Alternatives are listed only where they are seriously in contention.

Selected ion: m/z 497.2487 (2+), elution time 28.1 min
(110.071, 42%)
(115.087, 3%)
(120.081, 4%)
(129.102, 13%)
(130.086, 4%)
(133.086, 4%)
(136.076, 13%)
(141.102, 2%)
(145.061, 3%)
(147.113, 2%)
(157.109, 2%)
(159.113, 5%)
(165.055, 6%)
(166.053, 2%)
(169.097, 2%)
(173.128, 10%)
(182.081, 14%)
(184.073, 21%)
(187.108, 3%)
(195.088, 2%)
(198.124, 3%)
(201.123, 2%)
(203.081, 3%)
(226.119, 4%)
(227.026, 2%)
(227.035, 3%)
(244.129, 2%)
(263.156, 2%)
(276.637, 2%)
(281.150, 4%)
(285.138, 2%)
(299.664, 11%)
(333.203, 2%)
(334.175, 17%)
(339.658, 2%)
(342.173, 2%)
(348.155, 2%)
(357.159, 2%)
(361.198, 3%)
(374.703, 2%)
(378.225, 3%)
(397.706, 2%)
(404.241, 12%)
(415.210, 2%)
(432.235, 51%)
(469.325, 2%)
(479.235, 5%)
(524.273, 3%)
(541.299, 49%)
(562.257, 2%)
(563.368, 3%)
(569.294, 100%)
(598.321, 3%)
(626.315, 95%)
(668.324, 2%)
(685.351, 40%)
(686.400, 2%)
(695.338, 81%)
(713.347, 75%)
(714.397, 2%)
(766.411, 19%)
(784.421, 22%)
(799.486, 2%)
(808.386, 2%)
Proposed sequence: RGFAHGSVY (almost certain, 99%)
PTMs: none
Theoretical neutral mass: 992.4828 Da
Matched intensity: 76%
Backbone bonds with an ion: 6 of 8
From protein: DNA-directed RNA polymerase I subunit RPA2 (POLR1B, Q9H9Y6)
Protein's organism: Homo sapiens
Stretches of unproven order: R1-F3
Peak assignments:
* 182.08 = y1+
* 281.15 = y2+
* 562.26 = y5+
* 361.20 = b3+
* 432.24 = b4+
* 569.29 = b5+
* 626.32 = b6+
* 713.35 = b7+
* 415.21 = b4-NH3+
* 276.64 = b5-NH3++
* 695.34 = b7-H2O+
* 397.71 = b8-H2O++
* 333.20 = a3+
* 404.24 = a4+
* 541.30 = a5+
* 598.32 = a6+
* 685.35 = a7+
* 145.06 = internal GS
* 159.11 = internal SV-CO
* 169.10 = internal SV-H2O
* 187.11 = internal SV
* 195.09 = internal HG
* 226.12 = internal GSV-H2O
* 244.13 = internal GSV
* 110.07 = Imm-H
* 120.08 = Imm-F
* 136.08 = Imm-Y

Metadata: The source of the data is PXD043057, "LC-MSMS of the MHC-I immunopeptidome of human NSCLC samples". Species: Homo sapiens. Keep in mind that nobody digested this sample with a protease before measuring it. Measured on orbitrap.